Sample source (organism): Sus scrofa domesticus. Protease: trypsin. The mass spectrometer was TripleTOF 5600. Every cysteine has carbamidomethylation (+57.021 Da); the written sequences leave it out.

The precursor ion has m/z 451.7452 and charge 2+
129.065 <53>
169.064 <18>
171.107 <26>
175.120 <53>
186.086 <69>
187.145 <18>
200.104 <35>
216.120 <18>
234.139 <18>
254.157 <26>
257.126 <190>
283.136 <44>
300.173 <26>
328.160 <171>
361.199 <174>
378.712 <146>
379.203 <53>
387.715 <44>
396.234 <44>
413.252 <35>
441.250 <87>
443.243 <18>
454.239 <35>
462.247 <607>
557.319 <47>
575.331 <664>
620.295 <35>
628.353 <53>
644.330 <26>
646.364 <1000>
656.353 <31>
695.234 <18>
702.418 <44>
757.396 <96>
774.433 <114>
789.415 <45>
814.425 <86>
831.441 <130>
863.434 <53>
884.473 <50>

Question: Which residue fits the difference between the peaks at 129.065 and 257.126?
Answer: The peaks are 128.061 apart, matching glutamine (Q) with residue mass 128.059.

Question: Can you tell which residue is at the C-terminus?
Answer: R, that is, arginine.

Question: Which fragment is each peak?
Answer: 175.120 -> y1+ +R, 361.199 -> y2+ +W, 462.247 -> y3+ +T, 575.331 -> y4+ +L, 646.364 -> y5+ +A, 774.433 -> y6+ +Q, 387.715 -> y6++, 831.441 -> y7+ +G, 129.065 -> b2+ +AG, 257.126 -> b3+ +Q, 328.160 -> b4+ +A, 441.250 -> b5+ +L, 557.319 -> y4-H2O+, 628.353 -> y5-H2O+, 757.396 -> y6-NH3+, 378.712 -> y6-H2O++, 379.203 -> y6-NH3++, 814.425 -> y7-NH3+, 413.252 -> a5+, 186.086 -> int. GQ, 200.104 -> int. QA

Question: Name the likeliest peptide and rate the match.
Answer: {"AGQALTWR": 0.99}

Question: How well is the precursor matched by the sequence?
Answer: The deviation from the calculated m/z of 451.7458 is -1.3 ppm.

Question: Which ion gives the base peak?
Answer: m/z 646.364 represents y5+, namely the last 5 residues (ALTWR), charge 1+.

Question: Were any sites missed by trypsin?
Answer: Count: 0.